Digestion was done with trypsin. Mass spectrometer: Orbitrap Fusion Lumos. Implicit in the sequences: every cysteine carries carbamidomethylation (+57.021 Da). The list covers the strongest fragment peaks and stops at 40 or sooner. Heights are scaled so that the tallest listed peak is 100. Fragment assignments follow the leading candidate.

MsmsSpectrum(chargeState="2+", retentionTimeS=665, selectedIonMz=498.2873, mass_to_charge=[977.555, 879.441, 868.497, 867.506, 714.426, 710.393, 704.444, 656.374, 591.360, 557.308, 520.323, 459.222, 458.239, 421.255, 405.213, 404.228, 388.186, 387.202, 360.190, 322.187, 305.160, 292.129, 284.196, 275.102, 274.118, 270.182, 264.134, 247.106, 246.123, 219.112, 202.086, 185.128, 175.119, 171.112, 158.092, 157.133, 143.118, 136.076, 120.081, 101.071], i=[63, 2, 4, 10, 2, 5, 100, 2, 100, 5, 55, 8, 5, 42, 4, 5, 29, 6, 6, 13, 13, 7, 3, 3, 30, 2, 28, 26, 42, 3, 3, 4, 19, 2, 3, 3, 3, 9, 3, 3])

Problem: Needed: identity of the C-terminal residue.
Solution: R, that is, arginine.

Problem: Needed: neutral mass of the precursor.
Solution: The value is 994.560 Da, the product of (m/z − 1.00728) and 2.

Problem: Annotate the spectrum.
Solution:
175.119: y1 +R
322.187: y2 +F
421.255: y3 +V
520.323: y4 +V
591.360: y5 +A
704.444: y6 +L
867.506: y7 +Y
292.129: b2 +QY
405.213: b3 +L
158.092: y1-17
305.160: y2-17
404.228: y3-17
274.118: b2-18
275.102: b2-17
387.202: b3-18
388.186: b3-17
458.239: b4-18
459.222: b4-17
557.308: b5-18
656.374: b6-18
101.071: a1
264.134: a2
143.118: AV-28 internal
157.133: LA-28 internal
171.112: AV internal
185.128: LA internal
270.182: AVV internal
284.196: LAV internal
120.081: Imm-F
136.076: Imm-Y

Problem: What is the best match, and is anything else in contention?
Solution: QYLAVVFR (prob. 99%)

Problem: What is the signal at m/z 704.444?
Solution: m/z 704.444 is y6: the last 6 residues (LAVVFR), charge 1+.